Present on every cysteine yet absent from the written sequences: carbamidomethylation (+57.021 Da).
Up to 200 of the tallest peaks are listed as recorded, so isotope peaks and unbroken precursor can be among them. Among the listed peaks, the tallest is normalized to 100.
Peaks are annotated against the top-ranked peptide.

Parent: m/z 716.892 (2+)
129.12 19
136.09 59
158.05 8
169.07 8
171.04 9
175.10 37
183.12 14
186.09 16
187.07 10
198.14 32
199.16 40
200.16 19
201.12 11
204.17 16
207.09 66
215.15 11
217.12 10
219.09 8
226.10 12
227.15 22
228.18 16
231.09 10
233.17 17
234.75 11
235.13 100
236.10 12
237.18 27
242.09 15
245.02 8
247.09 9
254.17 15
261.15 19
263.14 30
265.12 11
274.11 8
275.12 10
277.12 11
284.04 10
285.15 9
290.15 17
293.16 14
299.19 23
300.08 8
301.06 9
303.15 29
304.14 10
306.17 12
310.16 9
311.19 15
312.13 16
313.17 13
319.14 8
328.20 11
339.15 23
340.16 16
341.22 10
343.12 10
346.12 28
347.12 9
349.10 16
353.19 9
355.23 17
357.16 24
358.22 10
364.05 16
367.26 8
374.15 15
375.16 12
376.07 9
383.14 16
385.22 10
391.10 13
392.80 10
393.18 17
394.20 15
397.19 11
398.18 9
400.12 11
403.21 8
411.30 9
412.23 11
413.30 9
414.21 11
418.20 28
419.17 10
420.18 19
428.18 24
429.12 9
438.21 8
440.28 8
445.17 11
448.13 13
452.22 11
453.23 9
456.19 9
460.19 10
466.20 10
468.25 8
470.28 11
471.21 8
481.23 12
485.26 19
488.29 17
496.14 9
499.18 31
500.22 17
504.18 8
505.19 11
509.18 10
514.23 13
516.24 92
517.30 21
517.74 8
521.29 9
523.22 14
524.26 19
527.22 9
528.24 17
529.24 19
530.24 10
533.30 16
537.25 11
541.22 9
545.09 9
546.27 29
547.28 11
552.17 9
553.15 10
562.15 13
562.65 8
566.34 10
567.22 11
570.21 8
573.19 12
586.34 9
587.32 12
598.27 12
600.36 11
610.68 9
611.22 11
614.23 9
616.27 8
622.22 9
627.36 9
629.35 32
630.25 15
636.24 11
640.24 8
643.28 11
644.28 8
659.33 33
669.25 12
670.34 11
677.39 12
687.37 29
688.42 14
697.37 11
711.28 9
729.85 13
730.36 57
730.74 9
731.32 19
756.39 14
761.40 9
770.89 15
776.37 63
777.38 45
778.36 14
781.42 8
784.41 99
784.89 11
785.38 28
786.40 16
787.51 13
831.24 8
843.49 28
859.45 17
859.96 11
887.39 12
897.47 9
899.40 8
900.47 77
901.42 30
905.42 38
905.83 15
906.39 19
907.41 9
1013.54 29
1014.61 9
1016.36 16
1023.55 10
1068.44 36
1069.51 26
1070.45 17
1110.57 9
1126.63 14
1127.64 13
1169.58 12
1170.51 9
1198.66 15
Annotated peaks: 204.17 y2 +GK, 303.15 y3 +V, 418.20 y4 +D, 546.27 y5 +Q, 659.33 y6 +L, 730.36 y7 +A, 843.49 y8 +L, 900.47 y9 +G, 1013.54 y10 +L, 1127.64 y11 +N, 1198.66 y12 +A, 235.13 b2 +AY, 306.17 b3 +A, 420.18 b4 +N, 533.30 b5 +L, 887.39 b9, 186.09 y2-18, 516.24 b5-17, 573.19 b6-17, 756.39 b8-18, 207.09 a2, 505.19 a5, 136.09 Y immonium, 419.17 y4 M+1, 517.30 b5-17 M+1, 547.28 y5 M+1, 901.42 y9 M+1, 1014.61 y10 M+1
Ranking:
  AYANLGLALQDVGK 99%
PTMs: none; Chemical formula: C64H105N17O20; Theoretical neutral mass: 1431.7722 Da; Cleavages seen: 11 of 13; Protein: TPR repeat (Tery_1518, Q115M2); Protein positions: 373-386; Protein's organism: Trichodesmium erythraeum; Neutral mass: 1431.769 Da

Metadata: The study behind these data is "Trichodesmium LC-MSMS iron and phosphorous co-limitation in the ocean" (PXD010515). This sample is of Trichodesmium erythraeum IMS101 origin. Conditions of this sample: strain: IMS101. Cleavage enzyme: trypsin. MS instrument: Orbitrap Fusion. Fragment m/z values are accurate only to about 0.5.